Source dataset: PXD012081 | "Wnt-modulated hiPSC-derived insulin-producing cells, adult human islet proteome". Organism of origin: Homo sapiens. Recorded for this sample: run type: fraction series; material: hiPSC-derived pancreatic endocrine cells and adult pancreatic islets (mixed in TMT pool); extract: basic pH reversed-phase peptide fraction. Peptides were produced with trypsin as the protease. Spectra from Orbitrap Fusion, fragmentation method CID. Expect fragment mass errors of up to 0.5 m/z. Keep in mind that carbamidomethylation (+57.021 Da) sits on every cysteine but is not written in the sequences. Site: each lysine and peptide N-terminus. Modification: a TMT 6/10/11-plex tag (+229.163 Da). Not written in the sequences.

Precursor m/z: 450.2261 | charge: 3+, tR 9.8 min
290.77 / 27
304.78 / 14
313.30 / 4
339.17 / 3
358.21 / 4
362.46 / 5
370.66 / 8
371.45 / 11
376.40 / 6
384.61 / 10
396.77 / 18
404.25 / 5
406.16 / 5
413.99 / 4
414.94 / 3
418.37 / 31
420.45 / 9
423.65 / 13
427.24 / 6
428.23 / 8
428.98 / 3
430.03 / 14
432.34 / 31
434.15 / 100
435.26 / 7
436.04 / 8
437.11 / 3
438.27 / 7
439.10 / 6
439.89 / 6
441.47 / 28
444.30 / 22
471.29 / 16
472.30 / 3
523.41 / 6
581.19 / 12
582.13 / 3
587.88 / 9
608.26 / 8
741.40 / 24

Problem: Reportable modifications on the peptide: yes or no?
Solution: No, nothing to report.

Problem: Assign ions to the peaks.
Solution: y3 = 418.37, y4 = 581.19, y5 = 741.40, y5^2+ = 371.45, y6^2+ = 439.89, b1 = 358.21, b2 = 471.29, b3 = 608.26, b3^2+ = 304.78, b4^2+ = 384.61, b6^2+ = 523.41, b7^2+ = 587.88, parent-18^3+ = 444.30, b2 isotope = 472.30, y4 isotope = 582.13

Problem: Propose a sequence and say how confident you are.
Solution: QLHCYNER (99%)

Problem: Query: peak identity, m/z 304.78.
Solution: m/z 304.78 is identified as b3^2+, representing the first 3 residues (QLH), charge 2+.